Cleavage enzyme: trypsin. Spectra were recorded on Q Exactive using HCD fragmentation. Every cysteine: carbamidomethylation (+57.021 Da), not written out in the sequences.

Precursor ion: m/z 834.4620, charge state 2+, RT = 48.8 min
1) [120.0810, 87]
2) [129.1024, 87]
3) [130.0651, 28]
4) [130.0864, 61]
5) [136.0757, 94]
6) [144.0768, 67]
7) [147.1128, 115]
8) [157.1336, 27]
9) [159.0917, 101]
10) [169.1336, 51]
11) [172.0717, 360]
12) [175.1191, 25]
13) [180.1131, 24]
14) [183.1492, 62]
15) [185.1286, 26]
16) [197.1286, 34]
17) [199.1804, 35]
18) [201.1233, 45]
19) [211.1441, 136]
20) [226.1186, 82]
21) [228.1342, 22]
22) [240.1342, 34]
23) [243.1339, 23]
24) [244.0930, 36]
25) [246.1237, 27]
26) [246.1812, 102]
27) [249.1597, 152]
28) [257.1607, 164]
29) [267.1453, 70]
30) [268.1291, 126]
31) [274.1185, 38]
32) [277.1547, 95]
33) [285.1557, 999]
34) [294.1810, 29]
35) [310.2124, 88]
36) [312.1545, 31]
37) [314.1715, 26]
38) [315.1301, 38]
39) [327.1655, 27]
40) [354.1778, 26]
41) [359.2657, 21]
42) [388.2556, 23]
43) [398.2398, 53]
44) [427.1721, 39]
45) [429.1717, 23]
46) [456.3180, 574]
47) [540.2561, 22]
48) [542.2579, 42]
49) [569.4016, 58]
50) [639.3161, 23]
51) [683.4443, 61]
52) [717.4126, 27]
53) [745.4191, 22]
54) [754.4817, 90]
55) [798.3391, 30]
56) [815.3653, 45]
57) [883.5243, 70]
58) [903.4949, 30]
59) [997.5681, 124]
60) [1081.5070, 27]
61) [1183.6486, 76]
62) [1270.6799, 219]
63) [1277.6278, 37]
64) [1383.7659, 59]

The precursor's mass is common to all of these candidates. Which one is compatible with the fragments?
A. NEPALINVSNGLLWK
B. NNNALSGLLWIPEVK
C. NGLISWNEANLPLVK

C, sequence NGLISWNEANLPLVK. Count the b and y ions that match: 2 for A, 2 for B and 15 for C.

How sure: almost certain
Peak annotations:
  147.1128 y1
  246.1812 y2
  359.2657 y3
  456.3180 y4
  569.4016 y5
  683.4443 y6
  754.4817 y7
  883.5243 y8
  997.5681 y9
  1183.6486 y10
  1270.6799 y11
  1383.7659 y12
  172.0717 b2
  285.1557 b3
  398.2398 b4
  129.1024 y1-H2O
  130.0864 y1-NH3
  267.1453 b3-H2O
  268.1291 b3-NH3
  1081.5070 b10-H2O
  144.0768 a2
  257.1607 a3
  183.1492 internal LP-CO
  201.1233 internal IS
  211.1441 internal LP
  228.1342 internal NL
  244.0930 internal NE
  246.1237 internal SW-CO
  274.1185 internal SW
  310.2124 internal PLV
  315.1301 internal NEA
  429.1717 internal NEAN
  159.0917 imm(W)